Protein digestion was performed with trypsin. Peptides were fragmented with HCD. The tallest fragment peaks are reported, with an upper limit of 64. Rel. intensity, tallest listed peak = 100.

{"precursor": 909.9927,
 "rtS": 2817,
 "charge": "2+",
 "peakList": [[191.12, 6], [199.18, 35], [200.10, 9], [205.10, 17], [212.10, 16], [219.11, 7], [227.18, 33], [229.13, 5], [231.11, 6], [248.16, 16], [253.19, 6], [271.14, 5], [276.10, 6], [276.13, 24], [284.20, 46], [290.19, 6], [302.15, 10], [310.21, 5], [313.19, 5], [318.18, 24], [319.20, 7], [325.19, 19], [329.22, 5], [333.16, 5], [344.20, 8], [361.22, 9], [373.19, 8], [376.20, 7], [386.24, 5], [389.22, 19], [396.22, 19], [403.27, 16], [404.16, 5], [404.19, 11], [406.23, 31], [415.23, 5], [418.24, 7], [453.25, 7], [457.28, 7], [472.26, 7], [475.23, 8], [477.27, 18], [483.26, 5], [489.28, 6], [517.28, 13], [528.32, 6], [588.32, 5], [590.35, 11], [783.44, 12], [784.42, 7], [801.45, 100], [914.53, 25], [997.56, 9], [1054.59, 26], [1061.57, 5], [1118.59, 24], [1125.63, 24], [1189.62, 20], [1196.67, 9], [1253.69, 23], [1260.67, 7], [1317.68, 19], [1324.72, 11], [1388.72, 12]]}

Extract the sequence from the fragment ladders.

The neutral mass of the precursor (m/z 909.9927, 2+) is 1817.971 Da.

Beginning at water plus a proton (19.018), read the y ions from the C-terminus:
y2 248.16: +229.14 = a gap (could be K + T, in either order)
y3 319.20: +71.04 = A
y4 406.23: +87.03 = S
y5 477.27: +71.04 = A
y6 590.35: +113.08 = L/I
y8 801.45: +211.10 = a gap (could be N + P, in either order)
y9 914.53: +113.08 = L/I
y10 1061.57: +147.04 = M(+15.99)
y11 1118.59: +57.02 = G
y12 1189.62: +71.03 = A
y13 1260.67: +71.05 = A
y14 1317.68: +57.01 = G
y15 1388.72: +71.04 = A
Final y -> MH+: 430.26 = residues left unassigned

b series, N-terminal end first, starting from the mass of a proton (1.007):
b2 227.18: +226.17 = tentatively L/I + L/I
b3 284.20: +57.02 = G

The complement of y 1388.72 lies 147.07 from b 284.20: F

From these steps alone: <226.17>GFAGAAGM(ox)L<211.10>LASA<229.14>. L is written for L/I.

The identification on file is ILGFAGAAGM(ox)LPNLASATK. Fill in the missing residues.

226.17: IL, 226.168 by calculation
211.10: PN, 211.096 by calculation
229.14: TK, 229.143 by calculation
The whole peptide comes to 1817.971 Da, against 1817.971 measured.

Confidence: 99%
Assignments:
801.45 y8
284.20 b3
199.18 a2
227.18 b2
406.23 y4
1054.59 y11-CH4SO
914.53 y9
1118.59 y11
276.13 internal GFA
1125.63 y12-CH4SO
318.18 internal LGF
1253.69 y14-CH4SO
1189.62 y12
1317.68 y14
325.19 internal LPN
389.22 internal LGFA
396.22 internal PNLA
477.27 y5
205.10 internal GF
248.16 y2
212.10 internal PN
1388.72 y15
783.44 y8-H2O
590.35 y6
1324.72 y15-CH4SO
997.56 y10-CH4SO
200.10 internal AGA
1196.67 y13-CH4SO
784.42 y8-NH3
219.11 internal FA
1260.67 y13
319.20 y3
191.12 internal FA-CO
276.10 internal AGM(ox)
1061.57 y10
333.16 internal GFAG
483.26 internal PNLAS
271.14 internal AGAA